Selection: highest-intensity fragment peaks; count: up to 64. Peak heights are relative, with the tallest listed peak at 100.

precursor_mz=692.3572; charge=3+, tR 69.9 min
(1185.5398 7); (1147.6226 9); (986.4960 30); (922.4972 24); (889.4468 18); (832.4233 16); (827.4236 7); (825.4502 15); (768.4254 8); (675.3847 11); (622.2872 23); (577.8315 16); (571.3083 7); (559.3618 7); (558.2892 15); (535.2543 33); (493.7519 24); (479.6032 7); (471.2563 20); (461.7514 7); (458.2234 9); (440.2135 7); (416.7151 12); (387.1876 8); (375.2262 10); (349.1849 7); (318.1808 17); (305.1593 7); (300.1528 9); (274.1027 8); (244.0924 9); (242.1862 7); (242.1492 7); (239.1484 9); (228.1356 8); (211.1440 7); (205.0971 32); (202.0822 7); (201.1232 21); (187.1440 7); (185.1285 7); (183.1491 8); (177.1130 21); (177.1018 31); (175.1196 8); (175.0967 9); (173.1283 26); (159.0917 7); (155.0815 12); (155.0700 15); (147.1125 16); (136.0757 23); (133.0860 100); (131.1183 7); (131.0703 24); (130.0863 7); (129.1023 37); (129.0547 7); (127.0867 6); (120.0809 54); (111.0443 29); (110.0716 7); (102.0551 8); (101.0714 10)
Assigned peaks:
147.1125	y1 +K
535.2543	y5
622.2872	y6 +S
832.4233	y8 +PL
416.7151	y8++
889.4468	y9 +G
986.4960	y10 +P
493.7519	y10++
205.0971	b2 +GF
318.1808	b3 +L
129.1023	y1-H2O
130.0863	y1-NH3
471.2563	y5-CH4SO
558.2892	y6-CH4SO
768.4254	y8-CH4SO
825.4502	y9-CH4SO
922.4972	y10-CH4SO
461.7514	y10-CH4SO++
177.1018	a2
274.1027	int SGE
300.1528	int GEL
387.1876	int LSGE
102.0551	E immonium
120.0809	F immonium
Putative peptide: GFLSGELALNSPGPLSPSGM(+15.99)K, 0.85; alternatively something else, 0.15
Precursor error: +4.5 ppm
Share of listed intensity explained: 47%
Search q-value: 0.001
Precursor neutral mass: 2074.050 Da
Peptide ends: one end was not made by the enzyme
Order not fixed by the main ion series: G1-F2, S4-S11, P14-L15, P17-M20

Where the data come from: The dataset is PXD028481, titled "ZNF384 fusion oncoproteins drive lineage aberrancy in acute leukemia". Sample: Homo sapiens. Proteins were proteolysed with trypsin. Precursors were fragmented using HCD; instrument: Q Exactive.